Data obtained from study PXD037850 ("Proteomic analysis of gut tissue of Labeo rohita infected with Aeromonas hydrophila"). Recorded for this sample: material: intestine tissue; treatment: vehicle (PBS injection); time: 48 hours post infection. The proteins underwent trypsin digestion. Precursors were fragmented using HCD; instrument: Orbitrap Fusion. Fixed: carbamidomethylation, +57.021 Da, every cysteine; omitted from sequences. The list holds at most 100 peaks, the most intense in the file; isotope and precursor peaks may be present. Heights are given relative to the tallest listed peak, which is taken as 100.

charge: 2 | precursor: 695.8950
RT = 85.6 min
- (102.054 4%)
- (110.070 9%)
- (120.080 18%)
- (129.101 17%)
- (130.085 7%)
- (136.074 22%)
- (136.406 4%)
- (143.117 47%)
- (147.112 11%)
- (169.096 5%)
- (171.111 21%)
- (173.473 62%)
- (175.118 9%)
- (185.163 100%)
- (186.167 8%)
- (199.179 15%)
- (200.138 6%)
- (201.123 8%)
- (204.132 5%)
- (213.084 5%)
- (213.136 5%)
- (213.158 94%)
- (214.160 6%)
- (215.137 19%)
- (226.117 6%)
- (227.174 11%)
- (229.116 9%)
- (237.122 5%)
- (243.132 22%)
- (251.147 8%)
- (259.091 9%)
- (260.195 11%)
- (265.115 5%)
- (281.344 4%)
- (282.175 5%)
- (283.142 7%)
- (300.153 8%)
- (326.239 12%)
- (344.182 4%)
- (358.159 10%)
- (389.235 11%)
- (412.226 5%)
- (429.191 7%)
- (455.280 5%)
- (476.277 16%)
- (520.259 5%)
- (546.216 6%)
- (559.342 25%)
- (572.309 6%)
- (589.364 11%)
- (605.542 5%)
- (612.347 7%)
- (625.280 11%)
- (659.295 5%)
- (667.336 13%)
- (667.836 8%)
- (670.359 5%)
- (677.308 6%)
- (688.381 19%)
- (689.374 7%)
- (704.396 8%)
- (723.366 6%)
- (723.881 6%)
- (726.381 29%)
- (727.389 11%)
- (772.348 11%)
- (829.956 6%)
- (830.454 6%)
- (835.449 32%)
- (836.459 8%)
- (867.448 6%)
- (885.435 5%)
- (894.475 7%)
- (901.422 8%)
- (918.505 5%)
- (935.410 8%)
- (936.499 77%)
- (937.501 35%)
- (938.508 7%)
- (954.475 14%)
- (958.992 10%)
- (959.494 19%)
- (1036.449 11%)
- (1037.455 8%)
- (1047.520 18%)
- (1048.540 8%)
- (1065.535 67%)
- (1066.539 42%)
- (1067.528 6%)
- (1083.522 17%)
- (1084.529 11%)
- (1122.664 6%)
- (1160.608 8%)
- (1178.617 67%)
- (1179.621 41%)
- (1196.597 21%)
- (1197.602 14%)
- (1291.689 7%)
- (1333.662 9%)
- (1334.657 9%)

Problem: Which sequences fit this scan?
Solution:
1) VLIETFEGLELK (0.99)

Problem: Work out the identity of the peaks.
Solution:
* 185.163 = a(2)
* 213.158 = b(2)
* 936.499 = y(8)
* 1065.535 = y(9)
* 1178.617 = y(10)
* 143.117 = int. GL-CO
* 1066.539 = y(9) 13C
* 1179.621 = y(10) 13C
* 937.501 = y(8) 13C
* 835.449 = y(7)
* 559.342 = y(5)
* 243.132 = int. IE
* 171.111 = int. GL
* 215.137 = int. IE-CO
* 688.381 = y(6)
* 120.080 = imm. F
* 1047.520 = y(9)-H2O
* 129.101 = y(1)-H2O
* 199.179 = int. LI-CO
* 326.239 = b(3)
* 389.235 = y(3)
* 260.195 = y(2)
* 227.174 = int. LI
* 147.112 = y(1)
* 300.153 = int. EGL
* 836.459 = y(7) 13C
* 1160.608 = y(10)-H2O
* 186.167 = a(2) 13C
* 938.508 = y(8) 13C2
* 1291.689 = y(11)
* 130.085 = y(1)-NH3
* 429.191 = int. EGLE
* 214.160 = b(2) 13C
* 455.280 = b(4)
* 102.054 = imm. E

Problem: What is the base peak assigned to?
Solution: You are looking at a(2) at m/z 185.163, which corresponds to the first 2 residues (VL), charge 1+, minus CO.

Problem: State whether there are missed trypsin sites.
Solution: The peptide contains none.